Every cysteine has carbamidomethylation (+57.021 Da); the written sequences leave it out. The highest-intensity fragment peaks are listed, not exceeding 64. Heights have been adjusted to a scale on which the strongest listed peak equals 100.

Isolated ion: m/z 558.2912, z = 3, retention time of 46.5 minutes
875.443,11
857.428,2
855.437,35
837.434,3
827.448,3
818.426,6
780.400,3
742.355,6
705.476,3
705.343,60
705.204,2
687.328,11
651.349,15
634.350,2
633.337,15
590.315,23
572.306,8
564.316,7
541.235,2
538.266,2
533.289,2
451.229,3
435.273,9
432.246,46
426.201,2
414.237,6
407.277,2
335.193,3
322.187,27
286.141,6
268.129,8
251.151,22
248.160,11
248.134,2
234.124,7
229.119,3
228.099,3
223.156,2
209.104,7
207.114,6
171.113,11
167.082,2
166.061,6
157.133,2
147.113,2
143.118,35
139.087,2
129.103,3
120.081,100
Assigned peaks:
- y_1, 147.11
- y_2, 248.16
- y_3, 335.19
- y_4, 432.25
- y_5, 533.29
- y_6, 590.32
- y_7, 705.34
- y_8, 818.43
- y_9, 875.44
- y_13+++, 451.23
- b_2, 251.15
- b_3, 322.19
- b_4, 435.27
- b_5, 564.32
- b_6, 651.35
- b_8, 855.44
- y_1-H2O, 129.10
- y_4-H2O, 414.24
- y_6-H2O, 572.31
- y_7-H2O, 687.33
- b_6-H2O, 633.34
- b_8-H2O, 837.43
- a_2, 223.16
- a_4, 407.28
- a_8, 827.45
- int. GI-CO, 143.12
- int. GI, 171.11
- int. HA, 209.10
- int. ID, 229.12
- int. GID, 286.14
- imm. F, 120.08
Leading candidate: IHAIESFGIDGTPSTK
Assignment confidence: 99%
Modified residues: none | Molecular formula: C74H117N19O25 | Calculated monoisotopic mass: 1671.8468 Da | Precursor mass error: +3.0 ppm | Intensity explained: 89% | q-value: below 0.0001 | Precursor neutral mass: 1671.852 Da

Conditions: The sample analysed here came from Microbacterium sp. The sample: strain: HG3. Digestion: trypsin. Tandem mass spectra were obtained on Q Exactive HF.